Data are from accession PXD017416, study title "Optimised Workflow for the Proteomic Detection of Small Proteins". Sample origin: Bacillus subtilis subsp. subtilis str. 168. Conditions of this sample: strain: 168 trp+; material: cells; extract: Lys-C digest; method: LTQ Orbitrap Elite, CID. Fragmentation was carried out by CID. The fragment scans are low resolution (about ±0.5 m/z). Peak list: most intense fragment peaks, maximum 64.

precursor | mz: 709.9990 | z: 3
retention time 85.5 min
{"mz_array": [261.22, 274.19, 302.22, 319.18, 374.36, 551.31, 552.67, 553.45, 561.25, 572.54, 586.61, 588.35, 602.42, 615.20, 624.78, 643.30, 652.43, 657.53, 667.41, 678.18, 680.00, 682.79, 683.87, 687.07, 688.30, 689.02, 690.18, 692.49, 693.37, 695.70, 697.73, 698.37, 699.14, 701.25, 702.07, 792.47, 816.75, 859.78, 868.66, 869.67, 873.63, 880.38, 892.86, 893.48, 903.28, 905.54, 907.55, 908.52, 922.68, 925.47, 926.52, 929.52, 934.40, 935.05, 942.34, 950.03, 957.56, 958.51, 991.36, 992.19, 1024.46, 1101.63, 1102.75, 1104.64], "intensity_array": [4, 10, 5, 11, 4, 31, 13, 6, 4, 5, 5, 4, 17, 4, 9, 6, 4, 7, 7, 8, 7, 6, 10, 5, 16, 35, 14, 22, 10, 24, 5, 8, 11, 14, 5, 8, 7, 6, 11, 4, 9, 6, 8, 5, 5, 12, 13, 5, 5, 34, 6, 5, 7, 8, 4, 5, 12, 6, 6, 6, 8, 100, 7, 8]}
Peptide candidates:
* [Carbamyl]-AKEAEAAGADFVGDTDYINK (confidence 0.75)
* other (confidence 0.25)
Neutral mass: 2126.975 Da
Annotation: 261.22 [y2] | 374.36 [y3] | 552.67 [b11²⁺] | 572.54 [b5] | 586.61 [y10²⁺] | 602.42 [b12²⁺] | 643.30 [b6] | 652.43 [y5] | 688.30 [b14²⁺] | 699.14 [y13-H2O²⁺] | 868.66 [y7] | 869.67 [y7+i] | 907.55 [y8-H2O] | 925.47 [y8] | 926.52 [y8+i] | 957.56 [b10] | 958.51 [b10+i] | 1024.46 [y9] | 1104.64 [b11]